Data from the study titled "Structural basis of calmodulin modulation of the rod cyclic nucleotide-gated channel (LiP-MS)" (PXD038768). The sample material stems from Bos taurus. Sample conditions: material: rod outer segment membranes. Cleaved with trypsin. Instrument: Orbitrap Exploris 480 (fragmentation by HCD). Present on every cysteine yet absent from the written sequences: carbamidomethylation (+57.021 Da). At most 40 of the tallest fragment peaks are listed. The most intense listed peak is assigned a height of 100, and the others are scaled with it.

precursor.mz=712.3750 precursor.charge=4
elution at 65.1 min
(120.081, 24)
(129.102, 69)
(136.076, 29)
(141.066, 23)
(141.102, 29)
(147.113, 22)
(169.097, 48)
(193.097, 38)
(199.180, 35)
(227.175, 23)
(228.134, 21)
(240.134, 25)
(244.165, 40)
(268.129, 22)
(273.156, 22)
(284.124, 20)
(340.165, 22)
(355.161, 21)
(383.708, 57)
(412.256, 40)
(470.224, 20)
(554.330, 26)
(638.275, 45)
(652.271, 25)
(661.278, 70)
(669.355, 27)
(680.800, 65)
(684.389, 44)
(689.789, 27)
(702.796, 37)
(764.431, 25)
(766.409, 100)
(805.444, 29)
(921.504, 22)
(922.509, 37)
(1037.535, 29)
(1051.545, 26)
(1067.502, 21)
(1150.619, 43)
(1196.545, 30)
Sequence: ADPALLNNHSNLKPAPAAPSTPDAAPAPK
Chance of being right: 0.90
Mods: none
Calculated mass: 2845.4723 Da
Error: -0.5 ppm
Intensity explained: 34%
Bonds covered: 9 of 28
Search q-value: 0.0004
Protein match: Cell cycle exit and neuronal differentiation 1 (CEND1, Q08DC9)
Marked peaks: 147.113 y1 | 244.165 y2 | 412.256 y4 | 554.330 y6 | 669.355 y7 | 766.409 y8 | 383.708 y8 2+ | 1051.545 y11 | 284.124 b3 | 355.161 b4 | 129.102 y1-H2O | 240.134 int APA